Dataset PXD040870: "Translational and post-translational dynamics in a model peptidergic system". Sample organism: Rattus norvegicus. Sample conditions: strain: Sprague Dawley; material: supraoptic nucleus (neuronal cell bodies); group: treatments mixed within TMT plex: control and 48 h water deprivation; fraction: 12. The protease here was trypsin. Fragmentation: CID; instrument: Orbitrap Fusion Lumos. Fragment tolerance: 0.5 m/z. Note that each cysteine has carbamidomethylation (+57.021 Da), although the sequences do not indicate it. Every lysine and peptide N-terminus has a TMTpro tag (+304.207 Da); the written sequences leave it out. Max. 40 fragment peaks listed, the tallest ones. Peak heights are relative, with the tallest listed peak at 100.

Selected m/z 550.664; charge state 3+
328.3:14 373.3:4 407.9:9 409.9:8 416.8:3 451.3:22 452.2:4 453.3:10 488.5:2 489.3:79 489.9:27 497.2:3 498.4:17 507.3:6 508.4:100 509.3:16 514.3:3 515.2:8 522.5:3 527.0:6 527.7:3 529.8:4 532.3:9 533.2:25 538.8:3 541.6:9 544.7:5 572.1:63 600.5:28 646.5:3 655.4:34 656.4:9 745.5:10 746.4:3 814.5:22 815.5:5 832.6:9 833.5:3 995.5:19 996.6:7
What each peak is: 328.3: y3 2+ | 373.3: b4 2+ | 407.9: b5-H2O 2+ | 409.9: y4 2+ | 416.8: b5 2+ | 451.3: y1 | 452.2: y1 M+1 | 453.3: y5 2+ | 489.3: b6-H2O 2+ | 498.4: b6 2+ | 508.4: y2 | 509.3: y2 M+1 | 533.2: b2 | 544.7: p-H2O 3+ | 572.1: b7 2+ | 600.5: b8 2+ | 646.5: b3 | 655.4: y3 | 656.4: y3 M+1 | 745.5: b4 | 746.4: b4 M+1 | 814.5: b5-H2O | 815.5: b5-H2O M+1 | 832.6: b5 | 833.5: b5 M+1 | 995.5: b6 | 996.6: b6 M+1
First choice: LDLVSYFGK (prob. 0.99)
PTMs: only the fixed ones | Monoisotopic mass: 1648.9685 Da | Intensity explained: 86% | Bond coverage: 7 of 8 | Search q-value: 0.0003 | Protein's organism: Rattus norvegicus | Residues the ladder does not order: L1-D2